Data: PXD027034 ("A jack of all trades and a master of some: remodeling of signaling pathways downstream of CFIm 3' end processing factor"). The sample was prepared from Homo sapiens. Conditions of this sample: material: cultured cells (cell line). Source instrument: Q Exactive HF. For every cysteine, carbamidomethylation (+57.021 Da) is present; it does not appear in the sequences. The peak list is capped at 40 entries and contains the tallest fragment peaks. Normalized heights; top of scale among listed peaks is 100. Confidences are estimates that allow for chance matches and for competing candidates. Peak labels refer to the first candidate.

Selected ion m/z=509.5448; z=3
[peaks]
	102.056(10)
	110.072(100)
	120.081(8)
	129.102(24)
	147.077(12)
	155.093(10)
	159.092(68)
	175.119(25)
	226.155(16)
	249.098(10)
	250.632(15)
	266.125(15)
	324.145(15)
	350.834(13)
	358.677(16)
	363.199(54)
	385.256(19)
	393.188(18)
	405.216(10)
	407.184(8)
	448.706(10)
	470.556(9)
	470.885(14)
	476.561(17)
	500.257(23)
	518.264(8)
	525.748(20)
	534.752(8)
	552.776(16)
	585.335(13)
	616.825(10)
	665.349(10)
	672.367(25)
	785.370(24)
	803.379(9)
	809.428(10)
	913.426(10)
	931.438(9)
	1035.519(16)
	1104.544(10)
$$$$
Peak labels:
- y_1 +R, 175.119
- y_3 +ST, 363.199
- y_4 +H, 500.257
- y_4^2+, 250.632
- y_6-H3PO4^2+, 358.677
- y_7-H3PO4, 803.379
- y_8-H3PO4, 931.438
- y_9-H3PO4^2+, 534.752
- a_2, 147.077
- int. HQ, 266.125
- int. WH, 324.145
- H immonium, 110.072
- F immonium, 120.081
- W immonium, 159.092
Proposed peptides: {"SSWHQSS[+79.9663]FHSTR": 0.80, "SSWHQS[+79.9663]SFHSTR": 0.20}
The doubt is over which residue is modified.
Organism: Homo sapiens